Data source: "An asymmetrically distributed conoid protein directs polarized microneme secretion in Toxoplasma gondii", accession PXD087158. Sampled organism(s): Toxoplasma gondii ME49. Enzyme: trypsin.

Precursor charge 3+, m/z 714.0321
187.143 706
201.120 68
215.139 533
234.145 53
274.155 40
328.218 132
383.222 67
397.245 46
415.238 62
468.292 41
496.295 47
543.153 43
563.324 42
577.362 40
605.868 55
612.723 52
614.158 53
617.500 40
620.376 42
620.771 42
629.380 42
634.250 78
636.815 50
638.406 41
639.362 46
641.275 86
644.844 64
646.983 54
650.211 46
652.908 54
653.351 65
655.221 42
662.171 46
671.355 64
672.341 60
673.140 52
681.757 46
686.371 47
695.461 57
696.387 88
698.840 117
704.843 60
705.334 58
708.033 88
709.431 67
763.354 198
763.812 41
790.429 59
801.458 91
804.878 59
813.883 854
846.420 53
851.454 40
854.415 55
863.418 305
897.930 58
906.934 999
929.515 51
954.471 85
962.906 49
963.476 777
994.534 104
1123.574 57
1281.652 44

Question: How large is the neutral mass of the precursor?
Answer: Neutral mass: 2139.074 Da; formula: (m/z − 1.00728) × 3.

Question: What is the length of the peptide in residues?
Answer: Residue count: 20.

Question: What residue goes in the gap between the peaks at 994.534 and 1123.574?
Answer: The peaks are 129.040 apart, matching glutamate (E) with residue mass 129.043.

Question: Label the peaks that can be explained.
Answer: 234.15 = y2 +SK; 994.53 = y9; 1123.57 = y10 +E; 1281.65 = y12 +SA; 698.84 = y13++ +D; 763.35 = y14++ +E; 813.88 = y15++ +T; 863.42 = y16++ +V; 906.93 = y17++ +S; 963.48 = y18++ +L; 215.14 = b2 +TL; 804.88 = y15-H2O++; 854.42 = y16-H2O++; 897.93 = y17-H2O++; 954.47 = y18-H2O++; 397.25 = b4-H2O; 187.14 = a2; 708.03 = prec-H2O+++

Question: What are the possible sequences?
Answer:
  TLLSVTEDSAEGFRTPTTSK (99%)